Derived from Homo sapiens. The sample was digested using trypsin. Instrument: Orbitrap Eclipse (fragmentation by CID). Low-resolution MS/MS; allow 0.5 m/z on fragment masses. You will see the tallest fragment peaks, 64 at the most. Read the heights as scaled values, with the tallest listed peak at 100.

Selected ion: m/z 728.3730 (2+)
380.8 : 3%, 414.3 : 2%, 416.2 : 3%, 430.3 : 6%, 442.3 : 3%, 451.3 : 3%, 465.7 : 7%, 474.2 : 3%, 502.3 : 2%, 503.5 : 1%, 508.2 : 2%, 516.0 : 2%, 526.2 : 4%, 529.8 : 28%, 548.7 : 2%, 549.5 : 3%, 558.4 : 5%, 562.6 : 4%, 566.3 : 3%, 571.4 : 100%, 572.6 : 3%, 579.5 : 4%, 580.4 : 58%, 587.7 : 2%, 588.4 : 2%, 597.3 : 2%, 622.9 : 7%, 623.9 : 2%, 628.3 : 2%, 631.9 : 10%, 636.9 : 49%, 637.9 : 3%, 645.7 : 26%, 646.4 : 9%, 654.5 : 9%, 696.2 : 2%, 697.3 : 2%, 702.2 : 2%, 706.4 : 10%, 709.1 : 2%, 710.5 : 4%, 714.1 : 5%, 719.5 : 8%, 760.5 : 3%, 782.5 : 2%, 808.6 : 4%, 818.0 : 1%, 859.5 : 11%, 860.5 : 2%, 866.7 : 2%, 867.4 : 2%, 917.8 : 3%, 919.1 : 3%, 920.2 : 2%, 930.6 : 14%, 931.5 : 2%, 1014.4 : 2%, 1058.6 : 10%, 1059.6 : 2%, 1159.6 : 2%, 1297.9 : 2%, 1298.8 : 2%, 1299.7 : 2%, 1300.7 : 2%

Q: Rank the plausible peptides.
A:
#1 [+304.2071]-HGFNVAQTMF, probability 99%

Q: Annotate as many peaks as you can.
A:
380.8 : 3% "?", 414.3 : 2% "?", 416.2 : 3% "?", 430.3 : 6% "?", 442.3 : 3% "b1", 451.3 : 3% "?", 465.7 : 7% "?", 474.2 : 3% "?", 502.3 : 2% "?", 503.5 : 1% "?", 508.2 : 2% "y4-H2O", 516.0 : 2% "?", 526.2 : 4% "y4", 529.8 : 28% "b7 2+", 548.7 : 2% "?", 549.5 : 3% "?", 558.4 : 5% "?", 562.6 : 4% "?", 566.3 : 3% "?", 571.4 : 100% "b8-H2O 2+", 572.6 : 3% "?", 579.5 : 4% "?", 580.4 : 58% "b8 2+", 587.7 : 2% "?", 588.4 : 2% "?", 597.3 : 2% "y5", 622.9 : 7% "?", 623.9 : 2% "?", 628.3 : 2% "?", 631.9 : 10% "?", 636.9 : 49% "b9-H2O 2+", 637.9 : 3% "?", 645.7 : 26% "b9 2+", 646.4 : 9% "b3", 654.5 : 9% "?", 696.2 : 2% "?", 697.3 : 2% "?", 702.2 : 2% "?", 706.4 : 10% "?", 709.1 : 2% "?", 710.5 : 4% "?", 714.1 : 5% "?", 719.5 : 8% "p-H2O 2+", 760.5 : 3% "b4", 782.5 : 2% "?", 808.6 : 4% "?", 818.0 : 1% "?", 859.5 : 11% "b5", 860.5 : 2% "b5 isotope", 866.7 : 2% "?", 867.4 : 2% "?", 917.8 : 3% "?", 919.1 : 3% "?", 920.2 : 2% "?", 930.6 : 14% "b6", 931.5 : 2% "b6 isotope", 1014.4 : 2% "y9", 1058.6 : 10% "b7", 1059.6 : 2% "b7 isotope", 1159.6 : 2% "b8", 1297.9 : 2% "?", 1298.8 : 2% "?", 1299.7 : 2% "?", 1300.7 : 2% "?"

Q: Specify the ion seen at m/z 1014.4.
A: m/z 1014.4, ion y9, the last 9 residues (GFNVAQTMF), charge 1+.

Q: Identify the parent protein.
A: Rod cGMP-specific 3',5'-cyclic phosphodiesterase subunit beta (PDE6B, P35913), residues 561 to 570.